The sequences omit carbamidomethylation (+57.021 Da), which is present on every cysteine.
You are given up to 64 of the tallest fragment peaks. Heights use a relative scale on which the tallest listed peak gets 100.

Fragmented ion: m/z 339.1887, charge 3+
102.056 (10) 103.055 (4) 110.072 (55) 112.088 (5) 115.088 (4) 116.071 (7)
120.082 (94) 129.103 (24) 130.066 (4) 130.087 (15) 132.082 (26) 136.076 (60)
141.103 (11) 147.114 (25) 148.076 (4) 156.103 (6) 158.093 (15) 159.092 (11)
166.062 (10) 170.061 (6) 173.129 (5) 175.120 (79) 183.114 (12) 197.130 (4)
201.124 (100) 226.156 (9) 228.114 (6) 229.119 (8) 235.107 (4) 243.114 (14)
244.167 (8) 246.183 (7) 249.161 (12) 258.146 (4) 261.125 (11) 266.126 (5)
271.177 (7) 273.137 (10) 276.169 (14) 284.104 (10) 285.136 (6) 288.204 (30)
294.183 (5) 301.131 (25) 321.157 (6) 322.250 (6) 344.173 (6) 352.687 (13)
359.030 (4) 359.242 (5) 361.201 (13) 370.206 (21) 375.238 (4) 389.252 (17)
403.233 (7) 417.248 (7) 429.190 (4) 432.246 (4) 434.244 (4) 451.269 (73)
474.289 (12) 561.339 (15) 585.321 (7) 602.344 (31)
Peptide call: LYHQIWR, probability 0.99
Explained intensity: 32%; Bonds covered: 5 of 6; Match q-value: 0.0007
Interpreted peaks: 175.12 is y1 | 361.20 is y2 | 474.29 is y3 | 602.34 is y4 | 370.21 is y5²⁺ | 158.09 is y1-NH3 | 344.17 is y2-NH3 | 585.32 is y4-NH3 | 249.16 is a2 | 429.19 is YHQ internal | 110.07 is H immonium | 112.09 is R-NH3 immonium | 136.08 is Y immonium | 159.09 is W immonium

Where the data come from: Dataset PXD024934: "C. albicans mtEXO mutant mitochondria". Species of origin: Candida albicans. Experimental condition: material: isolated mitochondria; extract: FASP trypsin digest. Digestion protease: trypsin. Peptides were fragmented with HCD and the spectra were recorded on LTQ Orbitrap Elite.